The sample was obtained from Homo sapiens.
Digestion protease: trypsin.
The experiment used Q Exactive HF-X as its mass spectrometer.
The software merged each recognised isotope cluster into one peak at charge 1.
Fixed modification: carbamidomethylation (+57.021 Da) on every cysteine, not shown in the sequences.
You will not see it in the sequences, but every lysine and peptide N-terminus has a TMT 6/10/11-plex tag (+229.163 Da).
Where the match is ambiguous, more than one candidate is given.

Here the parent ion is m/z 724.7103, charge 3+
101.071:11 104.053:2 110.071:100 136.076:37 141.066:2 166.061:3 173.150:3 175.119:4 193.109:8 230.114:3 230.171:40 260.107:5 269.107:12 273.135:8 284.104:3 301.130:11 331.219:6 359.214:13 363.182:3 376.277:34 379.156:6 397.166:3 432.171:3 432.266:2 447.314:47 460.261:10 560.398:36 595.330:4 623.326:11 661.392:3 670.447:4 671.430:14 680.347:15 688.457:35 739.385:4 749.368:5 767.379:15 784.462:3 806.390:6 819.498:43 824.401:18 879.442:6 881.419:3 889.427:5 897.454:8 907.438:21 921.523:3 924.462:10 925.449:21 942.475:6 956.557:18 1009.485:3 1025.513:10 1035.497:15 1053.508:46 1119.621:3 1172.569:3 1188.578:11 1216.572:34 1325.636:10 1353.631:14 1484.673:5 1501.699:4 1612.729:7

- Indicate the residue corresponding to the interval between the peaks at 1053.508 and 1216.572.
  With a residue mass of 163.063, tyrosine (Y) matches the gap of 163.064.

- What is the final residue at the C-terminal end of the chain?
  Lysine, i.e. K.

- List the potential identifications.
  #1 ETYGSGTQYHMQLAK (confidence 0.99)

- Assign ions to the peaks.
  y_1+ (376.277), y_2+ (447.314), y_3+ (560.398), y_4+ (688.457), y_5+ (819.498), y_6+ (956.557), y_7+ (1119.621), b_1+ (359.214), b_2+ (460.261), b_3+ (623.326), b_4+ (680.347), b_5+ (767.379), b_6+ (824.401), b_7+ (925.449), b_8+ (1053.508), b_9+ (1216.572), b_10+ (1353.631), b_11+ (1484.673), b_12+ (1612.729), y_4-H2O+ (670.447), y_4-NH3+ (671.430), b_5-H2O+ (749.368), b_6-H2O+ (806.390), b_7-H2O+ (907.438), b_8-H2O+ (1035.497), a_1+ (331.219), a_2+ (432.266), a_3+ (595.330), a_5+ (739.385), a_7+ (897.454), a_8+ (1025.513), a_9+ (1188.578), a_10+ (1325.636), internal TQ (230.114), internal MQ (260.107), internal HM (269.107), internal YH-CO (273.135), internal YH (301.130), internal HMQ (397.166), internal YHM (432.171), immonium Q (101.071), immonium M (104.053), immonium H (110.071), immonium Y (136.076), cleaved tag (230.171)

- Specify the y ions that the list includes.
  y1, y2, y3, y4, y5, y6 and y7.